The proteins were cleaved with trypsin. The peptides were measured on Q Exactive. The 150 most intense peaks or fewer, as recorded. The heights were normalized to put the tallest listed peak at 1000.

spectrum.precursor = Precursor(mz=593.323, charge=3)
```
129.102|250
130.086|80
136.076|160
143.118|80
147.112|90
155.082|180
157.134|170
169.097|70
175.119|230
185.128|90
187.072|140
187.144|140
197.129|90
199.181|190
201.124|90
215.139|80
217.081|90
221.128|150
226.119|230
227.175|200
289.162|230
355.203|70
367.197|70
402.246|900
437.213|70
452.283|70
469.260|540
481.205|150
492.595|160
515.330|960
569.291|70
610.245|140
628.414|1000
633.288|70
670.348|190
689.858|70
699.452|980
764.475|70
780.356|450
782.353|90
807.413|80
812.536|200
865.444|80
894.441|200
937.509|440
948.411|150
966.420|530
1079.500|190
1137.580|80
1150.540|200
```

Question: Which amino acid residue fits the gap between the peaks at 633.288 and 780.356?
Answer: Spacing 147.068 -> phenylalanine (F), residue mass 147.068.

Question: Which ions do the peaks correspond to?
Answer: 136.08 [immonium Y], 143.12 [a2], 155.08 [GP internal], 157.13 [IA-CO internal], 175.12 [y1], 185.13 [IA internal], 187.07 [GE internal], 199.18 [LL-CO internal], 227.18 [LL internal], 289.16 [y2], 402.25 [y3], 515.33 [y4], 628.41 [y5], 633.29 [b6], 699.45 [y6], 780.36 [b7], 812.54 [y7], 948.41 [b9-H2O], 966.42 [b9], 1079.50 [b10], 1150.54 [b11]

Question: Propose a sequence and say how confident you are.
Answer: LGPSDYFGEIALLLNR (high, 99%)

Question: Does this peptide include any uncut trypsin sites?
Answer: It has none.

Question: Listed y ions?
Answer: y1, y2, y3, y4, y5, y6 and y7.

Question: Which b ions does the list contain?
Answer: b6, b7, b9, b10 and b11.

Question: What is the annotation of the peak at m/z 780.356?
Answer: The ion b7 accounts for m/z 780.356: the first 7 residues (LGPSDYF), charge 1+.